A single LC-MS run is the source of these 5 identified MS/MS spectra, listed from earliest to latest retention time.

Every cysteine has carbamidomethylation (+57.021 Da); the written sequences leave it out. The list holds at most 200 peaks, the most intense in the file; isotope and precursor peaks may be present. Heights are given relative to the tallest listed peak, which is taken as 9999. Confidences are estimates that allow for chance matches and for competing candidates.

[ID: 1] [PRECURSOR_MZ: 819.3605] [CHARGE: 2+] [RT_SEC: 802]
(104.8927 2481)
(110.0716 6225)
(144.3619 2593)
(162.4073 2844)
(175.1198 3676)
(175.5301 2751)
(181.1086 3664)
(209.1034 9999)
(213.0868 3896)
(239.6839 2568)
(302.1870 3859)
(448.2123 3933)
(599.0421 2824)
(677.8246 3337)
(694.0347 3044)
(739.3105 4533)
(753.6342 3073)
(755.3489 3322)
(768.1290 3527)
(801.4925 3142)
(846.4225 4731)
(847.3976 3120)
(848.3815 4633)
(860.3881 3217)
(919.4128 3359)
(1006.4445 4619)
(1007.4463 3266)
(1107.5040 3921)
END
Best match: GTPDGTTSATSPDTGDR picked at isotope +2
Posterior probability: 90%
Lower-ranked matches: none in contention
Modified residues: none | Theoretical neutral mass: 1634.7020 Da | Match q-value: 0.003 | Residues whose order the peaks leave open: G1-T2, P3-T6, T10-D13, T14-D16
Fragment assignments: 175.1198 (y(1)) | 448.2123 (y(4)) | 739.3105 (y(15)++) | 848.3815 (y(8)) | 919.4128 (y(9)) | 1006.4445 (y(10)) | 1007.4463 (y(10) 13C) | 1107.5040 (y(11))

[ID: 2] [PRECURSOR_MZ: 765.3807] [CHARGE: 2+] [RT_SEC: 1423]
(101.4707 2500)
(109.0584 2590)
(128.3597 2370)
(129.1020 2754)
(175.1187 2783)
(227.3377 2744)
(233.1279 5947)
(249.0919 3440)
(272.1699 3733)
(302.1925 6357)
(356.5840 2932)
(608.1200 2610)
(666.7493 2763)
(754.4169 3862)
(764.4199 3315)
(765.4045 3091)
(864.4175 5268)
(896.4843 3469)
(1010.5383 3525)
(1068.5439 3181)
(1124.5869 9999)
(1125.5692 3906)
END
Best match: SGPYGGNAASGGPIAPR picked at isotope +1
Posterior probability: 90%
Lower-ranked matches: none in contention
Modified residues: none | Theoretical neutral mass: 1527.7430 Da | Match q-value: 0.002 | Residues whose order the peaks leave open: S1-Y4, S10-A15
Fragment assignments: 175.1187 (y(1)) | 272.1699 (y(2)) | 754.4169 (y(8)) | 896.4843 (y(10)) | 1010.5383 (y(11)) | 1124.5869 (y(13))

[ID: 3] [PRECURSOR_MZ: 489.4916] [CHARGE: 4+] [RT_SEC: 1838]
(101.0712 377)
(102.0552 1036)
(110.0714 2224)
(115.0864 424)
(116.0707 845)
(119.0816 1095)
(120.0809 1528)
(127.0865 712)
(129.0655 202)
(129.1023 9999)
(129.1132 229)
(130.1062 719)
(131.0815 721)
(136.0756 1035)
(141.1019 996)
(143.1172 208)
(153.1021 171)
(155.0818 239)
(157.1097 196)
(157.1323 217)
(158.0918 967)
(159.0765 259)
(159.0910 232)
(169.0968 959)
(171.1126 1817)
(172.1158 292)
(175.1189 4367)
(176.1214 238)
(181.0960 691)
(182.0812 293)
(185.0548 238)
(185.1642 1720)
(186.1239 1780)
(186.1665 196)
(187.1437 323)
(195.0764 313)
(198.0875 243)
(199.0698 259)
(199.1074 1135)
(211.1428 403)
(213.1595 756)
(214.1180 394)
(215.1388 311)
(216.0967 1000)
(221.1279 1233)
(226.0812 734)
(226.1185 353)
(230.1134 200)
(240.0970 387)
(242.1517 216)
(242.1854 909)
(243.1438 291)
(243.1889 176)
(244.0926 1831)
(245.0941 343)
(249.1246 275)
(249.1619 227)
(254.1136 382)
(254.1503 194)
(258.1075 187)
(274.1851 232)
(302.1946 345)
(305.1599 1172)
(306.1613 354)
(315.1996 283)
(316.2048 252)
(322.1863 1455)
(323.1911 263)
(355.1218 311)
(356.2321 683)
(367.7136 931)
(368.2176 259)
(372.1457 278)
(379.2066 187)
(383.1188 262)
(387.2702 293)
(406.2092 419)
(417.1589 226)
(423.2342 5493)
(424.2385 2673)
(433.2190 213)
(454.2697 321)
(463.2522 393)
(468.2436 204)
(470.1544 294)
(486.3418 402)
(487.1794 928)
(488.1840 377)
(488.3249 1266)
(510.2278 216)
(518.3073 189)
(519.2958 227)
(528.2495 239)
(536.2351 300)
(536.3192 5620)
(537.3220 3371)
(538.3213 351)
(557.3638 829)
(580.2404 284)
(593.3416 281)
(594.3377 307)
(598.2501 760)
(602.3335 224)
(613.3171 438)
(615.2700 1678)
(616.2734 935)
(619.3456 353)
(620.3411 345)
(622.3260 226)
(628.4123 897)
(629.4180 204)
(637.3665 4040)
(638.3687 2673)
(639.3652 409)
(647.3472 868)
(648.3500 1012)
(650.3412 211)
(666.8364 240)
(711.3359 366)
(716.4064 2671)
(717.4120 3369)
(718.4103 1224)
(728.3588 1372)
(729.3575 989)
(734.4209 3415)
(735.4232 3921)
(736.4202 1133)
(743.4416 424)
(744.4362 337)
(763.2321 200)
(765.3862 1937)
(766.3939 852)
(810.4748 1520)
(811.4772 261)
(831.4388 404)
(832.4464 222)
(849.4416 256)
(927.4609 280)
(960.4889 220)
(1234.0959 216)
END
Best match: TQSAEGHFSEHDAAVLVR picked at isotope +1
Posterior probability: 90%
Lower-ranked matches: none in contention
Modified residues: none | Theoretical neutral mass: 1952.9341 Da | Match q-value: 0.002 | Residues whose order the peaks leave open: T1-Q2, S3-H7, F8-H11
Fragment assignments: 101.0712 (immonium Q) | 102.0552 (immonium E) | 110.0714 (immonium H) | 120.0809 (immonium F) | 129.1132 (immonium R) | 157.1097 (y(1)-H2O) | 158.0918 (y(1)-NH3) | 175.1189 (y(1)) | 176.1214 (y(1) 13C) | 230.1134 (b(2)) | 274.1851 (y(2)) | 387.2702 (y(3)) | 486.3418 (y(4)) | 613.3171 (y(11)-H2O++) | 622.3260 (y(11)++) | 628.4123 (y(6)) | 629.4180 (y(6) 13C) | 743.4416 (y(7))

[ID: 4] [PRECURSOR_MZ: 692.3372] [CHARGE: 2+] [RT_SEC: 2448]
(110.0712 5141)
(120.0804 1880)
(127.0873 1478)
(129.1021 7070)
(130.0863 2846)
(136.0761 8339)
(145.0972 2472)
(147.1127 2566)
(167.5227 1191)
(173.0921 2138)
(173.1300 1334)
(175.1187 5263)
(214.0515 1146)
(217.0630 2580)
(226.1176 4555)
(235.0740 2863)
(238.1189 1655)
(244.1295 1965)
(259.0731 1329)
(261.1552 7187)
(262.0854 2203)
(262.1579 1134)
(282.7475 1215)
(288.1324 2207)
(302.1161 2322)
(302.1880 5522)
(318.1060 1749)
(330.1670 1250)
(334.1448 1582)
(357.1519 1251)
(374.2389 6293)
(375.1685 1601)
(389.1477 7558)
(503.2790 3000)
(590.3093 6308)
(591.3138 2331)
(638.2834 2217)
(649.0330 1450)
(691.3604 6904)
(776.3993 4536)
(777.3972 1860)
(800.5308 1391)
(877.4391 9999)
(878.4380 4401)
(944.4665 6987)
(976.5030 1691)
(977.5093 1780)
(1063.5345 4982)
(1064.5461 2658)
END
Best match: ATM[Oxidation]SVTWSELNK picked at isotope +1
Posterior probability: 99%
Lower-ranked matches: none in contention
Modified residues: oxidation on M3 | Theoretical neutral mass: 1381.6548 Da | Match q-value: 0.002 | Residues whose order the peaks leave open: A1-T2
Fragment assignments: 129.1021 (y(1)-H2O) | 130.0863 (y(1)-NH3) | 145.0972 (a(2)) | 147.1127 (y(1)) | 173.0921 (b(2)) | 217.0630 (internal-M[Oxidation]S-H2O) | 235.0740 (internal-M[Oxidation]S) | 244.1295 (y(2)-NH3) | 261.1552 (y(2)) | 262.1579 (y(2) 13C) | 288.1324 (internal-TW) | 302.1161 (b(3)-H2O) | 330.1670 (internal-SEL) | 334.1448 (internal-M[Oxidation]SV) | 357.1519 (internal-TWS-H2O) | 374.2389 (y(3)) | 375.1685 (internal-TWS) | 389.1477 (b(4)-H2O) | 503.2790 (y(4)) | 590.3093 (y(5)) | 591.3138 (y(5) 13C) | 776.3993 (y(6)) | 777.3972 (y(6) 13C) | 877.4391 (y(7)) | 878.4380 (y(7) 13C) | 976.5030 (y(8)) | 977.5093 (y(8) 13C) | 1063.5345 (y(9)) | 1064.5461 (y(9) 13C)

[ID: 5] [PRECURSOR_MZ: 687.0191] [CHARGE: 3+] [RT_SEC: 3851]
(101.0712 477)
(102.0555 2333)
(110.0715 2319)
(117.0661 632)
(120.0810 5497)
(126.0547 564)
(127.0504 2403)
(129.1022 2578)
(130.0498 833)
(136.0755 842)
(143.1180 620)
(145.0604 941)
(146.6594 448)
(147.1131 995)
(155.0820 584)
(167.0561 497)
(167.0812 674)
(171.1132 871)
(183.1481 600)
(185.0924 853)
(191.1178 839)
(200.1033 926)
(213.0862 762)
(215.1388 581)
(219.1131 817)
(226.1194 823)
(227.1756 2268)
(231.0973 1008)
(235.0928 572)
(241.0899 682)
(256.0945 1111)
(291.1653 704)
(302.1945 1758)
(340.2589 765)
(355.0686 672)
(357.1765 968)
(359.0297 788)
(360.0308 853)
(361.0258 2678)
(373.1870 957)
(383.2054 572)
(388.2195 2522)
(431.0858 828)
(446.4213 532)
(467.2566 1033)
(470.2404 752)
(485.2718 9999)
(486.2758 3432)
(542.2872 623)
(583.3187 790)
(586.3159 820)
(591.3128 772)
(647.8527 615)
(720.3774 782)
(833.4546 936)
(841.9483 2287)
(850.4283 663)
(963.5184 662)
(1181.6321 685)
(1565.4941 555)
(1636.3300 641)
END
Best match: GSETPPQFIHLTYTPPSGK picked at isotope +2
Posterior probability: 99%
Lower-ranked matches: none in contention
Modified residues: none | Theoretical neutral mass: 2056.0266 Da | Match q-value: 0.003 | Residues whose order the peaks leave open: G1-S2, E3-T4, P5-H10, T12-Y13, S17-G18
Fragment assignments: 101.0712 (immonium Q) | 102.0555 (immonium E) | 110.0715 (immonium H) | 117.0661 (a(2)) | 120.0810 (immonium F) | 127.0504 (b(2)-H2O) | 129.1022 (y(1)-H2O) | 136.0755 (immonium Y) | 145.0604 (b(2)) | 147.1131 (y(1)) | 167.0812 (internal-PS-H2O) | 185.0924 (internal-PS) | 213.0862 (internal-ET-H2O) | 215.1388 (internal-LT) | 226.1194 (internal-PQ) | 231.0973 (internal-ET) | 256.0945 (b(3)-H2O) | 291.1653 (y(3)) | 373.1870 (internal-PQF) | 388.2195 (y(4)) | 467.2566 (y(5)-H2O) | 470.2404 (internal-PPQF) | 485.2718 (y(5)) | 486.2758 (y(5) 13C) | 586.3159 (y(6)) | 720.3774 (internal-PPQFIH) | 841.9483 (y(15)++) | 850.4283 (y(8)) | 963.5184 (y(9))

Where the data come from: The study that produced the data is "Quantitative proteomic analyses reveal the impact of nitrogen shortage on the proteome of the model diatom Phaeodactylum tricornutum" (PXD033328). The origin of the sample is Phaeodactylum tricornutum. Sample details: strain: Pt1 CCMP2561; material: cells; time: 7 days. Digestion enzyme: trypsin. Fragment spectra were generated by HCD and measured on Q Exactive HF.